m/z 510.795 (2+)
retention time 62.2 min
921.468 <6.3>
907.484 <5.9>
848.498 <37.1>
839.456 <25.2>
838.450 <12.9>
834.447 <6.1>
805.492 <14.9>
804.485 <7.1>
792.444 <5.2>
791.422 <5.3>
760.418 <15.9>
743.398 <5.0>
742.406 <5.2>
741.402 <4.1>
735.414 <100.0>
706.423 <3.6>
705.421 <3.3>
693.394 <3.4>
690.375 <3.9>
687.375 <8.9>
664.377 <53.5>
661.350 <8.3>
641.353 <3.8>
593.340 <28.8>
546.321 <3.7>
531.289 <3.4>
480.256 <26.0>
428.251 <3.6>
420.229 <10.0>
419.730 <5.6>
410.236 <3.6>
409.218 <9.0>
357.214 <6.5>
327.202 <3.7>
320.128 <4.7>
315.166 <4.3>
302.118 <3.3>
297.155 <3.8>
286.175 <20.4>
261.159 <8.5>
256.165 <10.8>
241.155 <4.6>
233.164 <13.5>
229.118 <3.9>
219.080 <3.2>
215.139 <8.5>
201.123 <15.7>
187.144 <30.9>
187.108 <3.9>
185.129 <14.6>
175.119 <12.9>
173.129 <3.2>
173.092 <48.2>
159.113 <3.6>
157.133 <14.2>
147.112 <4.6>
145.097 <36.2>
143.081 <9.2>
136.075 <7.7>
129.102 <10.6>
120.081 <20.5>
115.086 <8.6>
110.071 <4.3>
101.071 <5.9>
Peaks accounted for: [(115.09, "internal AA-CO"), (136.08, "Imm-Y"), (143.08, "internal AA"), (145.10, "a2"), (157.13, "internal AI-CO"), (173.09, "b2"), (175.12, "y1"), (185.13, "internal AI"), (256.17, "internal AIA"), (286.18, "b3"), (327.20, "internal AIAA"), (357.21, "b4"), (409.22, "y3"), (410.24, "b5-H2O"), (428.25, "b5"), (480.26, "y4"), (593.34, "y5"), (664.38, "y6"), (735.41, "y7"), (848.50, "y8")]
Proposed sequence: TAIAALAAYR
Reliability: near certain, 99%
Mods: none; Theoretical neutral mass: 1019.5764 Da

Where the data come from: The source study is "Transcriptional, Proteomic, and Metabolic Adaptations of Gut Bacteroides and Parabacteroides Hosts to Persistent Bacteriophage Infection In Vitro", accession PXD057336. The enzyme used for digestion was trypsin. Acquired on Orbitrap Exploris 480 with HCD.